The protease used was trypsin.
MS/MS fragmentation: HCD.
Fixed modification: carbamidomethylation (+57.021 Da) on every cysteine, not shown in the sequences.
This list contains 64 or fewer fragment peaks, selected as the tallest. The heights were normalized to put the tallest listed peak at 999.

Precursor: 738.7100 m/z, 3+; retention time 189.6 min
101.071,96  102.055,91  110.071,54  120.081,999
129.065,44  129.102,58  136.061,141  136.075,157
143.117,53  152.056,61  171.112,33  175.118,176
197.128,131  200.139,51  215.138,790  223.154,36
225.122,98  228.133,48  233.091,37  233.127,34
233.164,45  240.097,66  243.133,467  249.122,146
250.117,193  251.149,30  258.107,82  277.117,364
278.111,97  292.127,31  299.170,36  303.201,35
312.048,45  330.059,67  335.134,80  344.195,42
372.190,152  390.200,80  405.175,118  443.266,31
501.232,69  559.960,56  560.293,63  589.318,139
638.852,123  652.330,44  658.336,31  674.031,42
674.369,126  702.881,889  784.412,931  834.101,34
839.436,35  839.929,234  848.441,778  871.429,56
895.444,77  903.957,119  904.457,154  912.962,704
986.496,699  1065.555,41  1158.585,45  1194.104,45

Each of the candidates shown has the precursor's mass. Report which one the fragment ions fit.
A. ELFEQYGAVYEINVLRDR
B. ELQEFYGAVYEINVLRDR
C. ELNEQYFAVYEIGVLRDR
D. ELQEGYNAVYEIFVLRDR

Result: A, ELFEQYGAVYEINVLRDR. How many b and y ions does each candidate match? 12 for A, 9 for B, 3 for C and 3 for D.

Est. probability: 99%
Assigned peaks: immonium Q 101.07, a1 102.06, immonium F 120.08, int. GA 129.07, immonium Y 136.08, int. AV-CO 143.12, int. AV 171.11, y1 175.12, int. IN-CO 200.14, a2 215.14, b2-H2O 225.12, int. IN 228.13, int. EQ-H2O 240.10, b2 243.13, int. FE-CO 249.12, int. EQ 258.11, int. FE 277.12, int. QY 292.13, b3-H2O 372.19, b3 390.20, int. FEQ 405.18, y7++ 443.27, b4-H2O 501.23, y9++ 589.32, y10++ 638.85, y11++ 674.37, y12++ 702.88, y13++ 784.41, y14-H2O++ 839.44, y14-NH3++ 839.93, y14++ 848.44, y15-H2O++ 903.96, y15-NH3++ 904.46, y15++ 912.96, y16++ 986.50